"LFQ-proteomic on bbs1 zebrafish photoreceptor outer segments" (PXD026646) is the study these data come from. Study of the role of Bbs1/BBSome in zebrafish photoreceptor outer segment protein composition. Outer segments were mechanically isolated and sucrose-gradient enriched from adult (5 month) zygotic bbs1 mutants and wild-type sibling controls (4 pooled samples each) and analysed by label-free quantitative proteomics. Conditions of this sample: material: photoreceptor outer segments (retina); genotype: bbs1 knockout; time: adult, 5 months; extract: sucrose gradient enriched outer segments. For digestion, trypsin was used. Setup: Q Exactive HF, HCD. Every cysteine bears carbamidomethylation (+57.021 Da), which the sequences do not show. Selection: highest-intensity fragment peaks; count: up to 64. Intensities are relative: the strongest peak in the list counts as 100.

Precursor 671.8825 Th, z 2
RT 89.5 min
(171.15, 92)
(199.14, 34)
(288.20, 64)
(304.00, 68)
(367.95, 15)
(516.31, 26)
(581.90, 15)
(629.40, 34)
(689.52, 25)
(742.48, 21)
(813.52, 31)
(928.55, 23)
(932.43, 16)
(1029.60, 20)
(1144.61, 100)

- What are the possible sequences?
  {"VVDTDALIIDLR": "99%"}

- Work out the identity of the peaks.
  a2 at 171.15, b2 at 199.14, y2 at 288.20, y4 at 516.31, y5 at 629.40, y6 at 742.48, y7 at 813.52, y8 at 928.55, y9 at 1029.60, y10 at 1144.61

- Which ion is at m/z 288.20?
  The ion at m/z 288.20 is y2, corresponding to the last 2 residues (LR), charge 1+.